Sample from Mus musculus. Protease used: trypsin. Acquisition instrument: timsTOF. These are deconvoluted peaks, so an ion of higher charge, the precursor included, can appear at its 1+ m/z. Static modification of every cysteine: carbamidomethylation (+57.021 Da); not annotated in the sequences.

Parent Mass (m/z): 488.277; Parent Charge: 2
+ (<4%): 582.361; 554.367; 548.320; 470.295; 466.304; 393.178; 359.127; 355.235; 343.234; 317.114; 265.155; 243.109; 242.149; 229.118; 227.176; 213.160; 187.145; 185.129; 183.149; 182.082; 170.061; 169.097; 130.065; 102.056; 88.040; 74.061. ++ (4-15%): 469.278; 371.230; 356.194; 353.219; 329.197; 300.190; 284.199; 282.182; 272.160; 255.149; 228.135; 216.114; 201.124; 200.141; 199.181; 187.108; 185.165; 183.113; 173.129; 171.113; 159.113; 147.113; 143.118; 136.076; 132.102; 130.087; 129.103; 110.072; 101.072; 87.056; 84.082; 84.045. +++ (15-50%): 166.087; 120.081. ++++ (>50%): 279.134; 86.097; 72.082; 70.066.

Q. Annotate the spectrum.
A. imm(L/I) at 86.097, imm(V) at 72.082, y2 at 279.134, imm(P) at 70.066, b4 at 371.230, imm(Y) at 136.076, a2 at 159.113, int SL-CO at 173.129, int SLA at 272.160, b2 at 187.108, b3-H2O at 282.182, int LN at 228.135, int SL at 201.124, b4-H2O at 353.219, int LN-CO at 200.141, int LAV at 284.199, imm(N) at 87.056, b3 at 300.190, int VL-CO at 185.165, int AV-CO at 143.118, int AV at 171.113, int SL-H2O at 183.113, a4 at 343.234, int LA at 185.129, y1 at 182.082, b5 at 470.295, int VL at 213.160, b2-H2O at 169.097, y3 at 393.178

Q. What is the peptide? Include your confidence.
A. VSLAVLNPY
Reliability: probable

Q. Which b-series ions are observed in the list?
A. b2, b3, b4 and b5.

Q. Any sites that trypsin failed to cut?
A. No missed cleavages.

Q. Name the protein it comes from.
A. ATP synthase peripheral stalk subunit OSCP, mitochondrial (Atp5po, Q9DB20), residues 74 to 82.